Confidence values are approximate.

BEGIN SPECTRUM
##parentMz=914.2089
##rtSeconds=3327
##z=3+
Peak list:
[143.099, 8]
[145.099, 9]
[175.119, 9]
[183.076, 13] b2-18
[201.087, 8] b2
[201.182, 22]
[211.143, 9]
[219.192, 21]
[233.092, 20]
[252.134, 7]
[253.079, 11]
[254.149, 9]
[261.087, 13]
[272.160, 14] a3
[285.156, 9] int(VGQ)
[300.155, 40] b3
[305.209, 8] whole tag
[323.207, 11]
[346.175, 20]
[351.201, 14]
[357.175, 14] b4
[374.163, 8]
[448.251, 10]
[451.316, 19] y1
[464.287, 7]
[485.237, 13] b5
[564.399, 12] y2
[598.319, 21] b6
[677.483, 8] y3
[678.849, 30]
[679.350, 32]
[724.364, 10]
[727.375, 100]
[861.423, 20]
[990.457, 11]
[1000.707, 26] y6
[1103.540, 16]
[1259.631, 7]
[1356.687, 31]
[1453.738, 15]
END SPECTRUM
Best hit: [Acetyl]-SAVGQLVFDEYGK[iTRAQ8plex]PIIILK[iTRAQ8plex] (confidence 99%)
Modified residues: acetylation on the N-terminus, an iTRAQ 8-plex tag on K13 and an iTRAQ 8-plex tag on K19; Elemental formula: C115[13C]14H210N28[15N]2O34; Calculated monoisotopic mass: 2739.6036 Da; Share of listed intensity explained: 30%; Source protein: T-complex protein 1 subunit epsilon (C7M84_020923, A0A3R7P4W6); Position in protein: 2-20; Species: Penaeus vannamei; Precursor neutral mass: 2739.605 Da

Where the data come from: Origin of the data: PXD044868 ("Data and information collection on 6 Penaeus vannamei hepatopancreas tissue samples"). Sample: Penaeus vannamei. Sample conditions: material: hepatopancreas; treatment: white spot syndrome virus infection; time: 12 h post infection. Protease: trypsin. Instrument used: Q Exactive HF.